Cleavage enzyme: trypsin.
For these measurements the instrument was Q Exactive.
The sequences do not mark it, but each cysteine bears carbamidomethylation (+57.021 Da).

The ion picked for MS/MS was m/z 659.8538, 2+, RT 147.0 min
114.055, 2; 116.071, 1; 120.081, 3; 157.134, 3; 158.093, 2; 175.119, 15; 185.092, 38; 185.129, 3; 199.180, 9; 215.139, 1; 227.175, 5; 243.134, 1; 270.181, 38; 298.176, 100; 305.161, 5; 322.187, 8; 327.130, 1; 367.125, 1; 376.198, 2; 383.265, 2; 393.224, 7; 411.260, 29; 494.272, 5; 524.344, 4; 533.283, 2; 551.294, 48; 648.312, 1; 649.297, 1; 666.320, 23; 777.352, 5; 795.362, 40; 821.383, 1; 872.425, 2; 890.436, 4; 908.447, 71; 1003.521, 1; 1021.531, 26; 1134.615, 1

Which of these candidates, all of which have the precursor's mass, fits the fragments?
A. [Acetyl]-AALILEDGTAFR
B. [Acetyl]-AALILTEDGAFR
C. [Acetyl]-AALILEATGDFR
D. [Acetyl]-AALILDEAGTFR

Answer: A ([Acetyl]-AALILEDGTAFR).

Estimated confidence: high, 99%
Assigned peaks:
| m/z | ion |
|---|---|
| 175.119 | y1 |
| 322.187 | y2 |
| 393.224 | y3 |
| 494.272 | y4 |
| 551.294 | y5 |
| 666.320 | y6 |
| 795.362 | y7 |
| 908.447 | y8 |
| 1021.531 | y9 |
| 1134.615 | y10 |
| 114.055 | b1 |
| 185.092 | b2 |
| 298.176 | b3 |
| 411.260 | b4 |
| 524.344 | b5 |
| 158.093 | y1-17 |
| 305.161 | y2-17 |
| 376.198 | y3-17 |
| 533.283 | y5-18 |
| 648.312 | y6-18 |
| 649.297 | y6-17 |
| 777.352 | y7-18 |
| 890.436 | y8-18 |
| 1003.521 | y9-18 |
| 270.181 | a3 |
| 383.265 | a4 |
| 157.134 | internal AL-28 |
| 185.129 | internal AL |
| 199.180 | internal LI-28 |
| 215.139 | internal LE-28 |
| 227.175 | internal LI |
| 243.134 | internal LE |
| 120.081 | Imm-F |